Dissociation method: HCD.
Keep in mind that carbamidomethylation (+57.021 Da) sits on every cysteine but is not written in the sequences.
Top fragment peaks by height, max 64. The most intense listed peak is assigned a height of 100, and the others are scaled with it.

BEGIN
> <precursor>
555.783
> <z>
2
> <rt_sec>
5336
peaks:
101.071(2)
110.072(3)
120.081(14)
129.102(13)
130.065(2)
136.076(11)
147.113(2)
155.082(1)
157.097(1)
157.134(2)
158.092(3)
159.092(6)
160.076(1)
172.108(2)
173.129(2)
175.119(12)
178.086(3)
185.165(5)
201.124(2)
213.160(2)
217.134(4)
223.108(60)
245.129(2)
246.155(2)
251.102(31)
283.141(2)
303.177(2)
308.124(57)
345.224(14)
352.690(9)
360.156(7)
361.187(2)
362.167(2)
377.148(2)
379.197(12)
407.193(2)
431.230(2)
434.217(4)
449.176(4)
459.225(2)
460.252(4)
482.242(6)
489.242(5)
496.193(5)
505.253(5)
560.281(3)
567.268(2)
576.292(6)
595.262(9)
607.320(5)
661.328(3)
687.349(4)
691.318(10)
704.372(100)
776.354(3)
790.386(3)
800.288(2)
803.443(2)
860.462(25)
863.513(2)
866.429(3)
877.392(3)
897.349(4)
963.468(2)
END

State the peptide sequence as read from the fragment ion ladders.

From precursor m/z 555.783 and charge 2+, the neutral mass comes to 1109.551 Da.

y ions read from the C-terminal end; the starting point is water plus a proton (19.018):
y1 175.119: +156.101 = R
y2 246.155: +71.036 = A
y3 345.224: +99.069 = V
y4 460.252: +115.028 = D
y5 607.320: +147.068 = F
y6 704.372: +97.052 = P
y7 803.443: +99.071 = V
y8 860.462: +57.019 = G
Whole peptide (MH+) minus the last y ion: 250.10 = a gap consistent with S + Y

With a proton (1.007) as the starting point, the b ladder from the N-terminus reads:
b2 251.102: +250.095 = a gap consistent with S + Y
b3 308.124: +57.022 = G
b4 407.193: +99.069 = V

Sequence with mass gaps: <250.095>GVPFDVAR.

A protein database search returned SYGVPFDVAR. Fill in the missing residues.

SY weighs 250.095, for the gap of 250.095.
Total: 1109.551 Da calculated, 1109.551 Da from the precursor.

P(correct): 99%
Assignments: 175.119 y1 +R; 246.155 y2 +A; 345.224 y3 +V; 460.252 y4 +D; 607.320 y5 +F; 704.372 y6 +P; 352.690 y6^2; 803.443 y7 +V; 860.462 y8 +G; 251.102 b2 +SY; 308.124 b3 +G; 407.193 b4 +V; 158.092 y1-NH3; 687.349 y6-NH3; 223.108 a2; 379.197 a4; 129.102 internal GV-CO; 157.097 internal GV; 217.134 internal PF-CO; 245.129 internal PF; 360.156 internal PFD; 459.225 internal VPFD; 120.081 imm F; 136.076 imm Y